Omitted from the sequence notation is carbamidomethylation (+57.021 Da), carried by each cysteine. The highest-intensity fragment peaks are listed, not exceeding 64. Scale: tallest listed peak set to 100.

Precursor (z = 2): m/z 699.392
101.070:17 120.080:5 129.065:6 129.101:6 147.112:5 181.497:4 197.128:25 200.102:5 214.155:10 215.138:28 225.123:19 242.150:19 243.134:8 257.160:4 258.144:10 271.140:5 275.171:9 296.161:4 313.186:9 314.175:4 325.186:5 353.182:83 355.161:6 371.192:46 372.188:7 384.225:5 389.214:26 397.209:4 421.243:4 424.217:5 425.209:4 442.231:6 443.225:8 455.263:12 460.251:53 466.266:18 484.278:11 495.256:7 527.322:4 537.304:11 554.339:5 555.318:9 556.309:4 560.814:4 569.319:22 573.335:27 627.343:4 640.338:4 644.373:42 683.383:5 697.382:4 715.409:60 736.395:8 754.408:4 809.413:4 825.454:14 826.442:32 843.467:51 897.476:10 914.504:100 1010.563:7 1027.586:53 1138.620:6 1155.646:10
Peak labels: 101.070 -> imm(Q), 129.101 -> y(1)-H2O, 147.112 -> y(1), 200.102 -> internal AQ, 214.155 -> internal LQ-CO, 215.138 -> a(2), 225.123 -> b(2)-H2O, 242.150 -> internal LQ, 243.134 -> b(2), 257.160 -> y(2)-H2O, 258.144 -> y(2)-NH3, 271.140 -> internal AQA, 275.171 -> y(2), 313.186 -> internal QLA, 314.175 -> y(6)-NH3++, 353.182 -> b(3)-H2O, 371.192 -> b(3), 372.188 -> y(3)-NH3, 384.225 -> internal LAQA, 389.214 -> y(3), 443.225 -> y(4)-NH3, 460.251 -> y(4), 466.266 -> b(4)-H2O, 484.278 -> b(4), 527.322 -> a(5), 537.304 -> b(5)-H2O, 555.318 -> b(5), 556.309 -> y(5)-NH3, 573.335 -> y(5), 627.343 -> y(6)-NH3, 644.373 -> y(6), 715.409 -> y(7), 736.395 -> b(7)-H2O, 754.408 -> b(7), 825.454 -> b(8), 826.442 -> y(8)-NH3, 843.467 -> y(8), 897.476 -> y(9)-NH3, 914.504 -> y(9), 1010.563 -> y(10)-NH3, 1027.586 -> y(10), 1138.620 -> y(11)-NH3, 1155.646 -> y(11)
What it could be: {"ELQLAQAAIANQK": "99%"}
PTMs: none
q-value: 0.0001
Protein match: Uncharacterized protein (KIW84_074098, A0A9D4VSV0)
Order not shown by the fragments: E1-L2

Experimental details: Material from Lathyrus oleraceus was analysed. Sample conditions: material: chloroplast membrane fraction; extract: sucrose gradient membrane fraction, in-gel tryptic digest. enzyme=trypsin. Note that the instrument was Orbitrap Eclipse.